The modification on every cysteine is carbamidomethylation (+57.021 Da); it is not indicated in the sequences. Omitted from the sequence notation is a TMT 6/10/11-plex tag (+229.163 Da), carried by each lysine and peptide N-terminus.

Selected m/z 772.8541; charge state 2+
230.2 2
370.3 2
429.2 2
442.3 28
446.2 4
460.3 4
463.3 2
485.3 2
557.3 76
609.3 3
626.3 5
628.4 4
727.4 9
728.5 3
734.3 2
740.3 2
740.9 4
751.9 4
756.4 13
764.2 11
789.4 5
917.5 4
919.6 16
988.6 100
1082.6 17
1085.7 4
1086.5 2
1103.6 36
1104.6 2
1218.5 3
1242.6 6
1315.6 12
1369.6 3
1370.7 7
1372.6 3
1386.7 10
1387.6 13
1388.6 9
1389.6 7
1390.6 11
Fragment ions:
988.6	y7
557.3	b3
1103.6	y8
442.3	b2
1082.6	b7
919.6	b6
756.4	b5
764.2	parent-H2O++
1370.7	b9
1242.6	b8
789.4	y5
626.3	y4
917.5	y6
446.2	y3-NH3
628.4	b4
1085.7	y8-H2O
1218.5	y9
609.3	y4-NH3
463.3	y3
1104.6	y8 13C
Hits: {"PDDAQYYCQR": "99%"}
Modified residues: only the fixed ones
Elemental formula: C63[13C]4H98N17[15N]O22S
Mass error: +0.5 ppm
Intensity explained: 76%
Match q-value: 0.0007
Protein: Protein SGT1 homolog (SUGT1, Q9Y2Z0)
Protein positions: 42-51
Protein's organism: Homo sapiens
Measured neutral mass: 1543.694 Da
Order not fixed by the main ion series: none

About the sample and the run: The sample is from Homo sapiens. Experimental condition: run type: fraction series; strain: Jurkat; material: cells; health: T-cell acute lymphoblastic leukemia cell line; time: 4 hours; tmt channels: vehicle (DMSO) x3, ALV1 1 µM, ALV2 1 µM; fraction: 16. Protein cleavage by trypsin. Mass spectrometer: Orbitrap Fusion Lumos. Fragmentation method: CID. The fragment scans are low resolution (about ±0.5 m/z).